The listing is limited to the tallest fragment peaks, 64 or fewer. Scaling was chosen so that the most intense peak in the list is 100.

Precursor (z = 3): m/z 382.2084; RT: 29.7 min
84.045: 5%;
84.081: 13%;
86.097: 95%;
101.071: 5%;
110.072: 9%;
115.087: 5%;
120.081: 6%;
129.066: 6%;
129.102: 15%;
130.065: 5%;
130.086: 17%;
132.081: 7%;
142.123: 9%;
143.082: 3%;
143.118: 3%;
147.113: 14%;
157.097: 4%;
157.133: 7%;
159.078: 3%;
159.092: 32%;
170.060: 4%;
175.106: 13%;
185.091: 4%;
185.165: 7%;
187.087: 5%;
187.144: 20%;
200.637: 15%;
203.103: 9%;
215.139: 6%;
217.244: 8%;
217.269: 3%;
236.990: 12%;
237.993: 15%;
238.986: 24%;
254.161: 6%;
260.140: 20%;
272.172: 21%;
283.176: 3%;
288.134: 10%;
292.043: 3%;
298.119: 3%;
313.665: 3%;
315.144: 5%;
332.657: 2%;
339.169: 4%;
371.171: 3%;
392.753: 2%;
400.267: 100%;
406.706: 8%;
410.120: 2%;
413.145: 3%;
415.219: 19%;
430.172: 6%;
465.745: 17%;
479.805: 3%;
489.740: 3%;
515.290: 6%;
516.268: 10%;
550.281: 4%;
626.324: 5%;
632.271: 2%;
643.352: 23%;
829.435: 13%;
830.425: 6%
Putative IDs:
1. ITTWQDPRK (prob. 0.99)
Formula: C51H81N15O15
Calculated monoisotopic mass: 1143.6037 Da
Precursor error: -0.2 ppm
Intensity explained: 71%
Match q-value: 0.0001
Source protein: WW domain-containing transcription regulator protein 1 (Wwtr1, Q9EPK5)
Location: 149-157
Organism: Mus musculus
Neutral mass: 1143.603 Da
Order not fixed by the main ion series: P7-R8
Labelled peaks: 84.05 is immonium Q-NH3; 84.08 is immonium K-NH3; 86.10 is immonium L/I; 101.07 is immonium Q; 129.10 is y1-H2O+; 130.09 is y1-NH3+; 147.11 is y1+; 159.09 is immonium W; 175.11 is internal-TT-CO; 185.09 is internal-TT-H2O; 187.14 is a2+; 200.64 is y3++; 203.10 is internal-TT; 215.14 is b2+; 254.16 is internal-PR; 260.14 is internal-TW-CO; 288.13 is internal-TW; 313.67 is y5-NH3++; 315.14 is internal-WQ; 400.27 is y3+; 406.71 is y6-NH3++; 415.22 is y6++; 430.17 is internal-WQD; 465.75 is y7++; 515.29 is y4+; 516.27 is y8++; 626.32 is y5-NH3+; 643.35 is y5+; 829.44 is y6+

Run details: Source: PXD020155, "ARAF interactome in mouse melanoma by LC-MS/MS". organism=Mus musculus. Sample conditions: strain: NRAS-mutated mouse melanoma cells; material: cultured melanoma cells; medium: HAM F-12 with 10% fetal bovine serum; extract: anti-ARAF immunoprecipitation, on-bead tryptic digest. Proteolysis: trypsin. MS2 spectra: HCD, acquired on Q Exactive HF-X.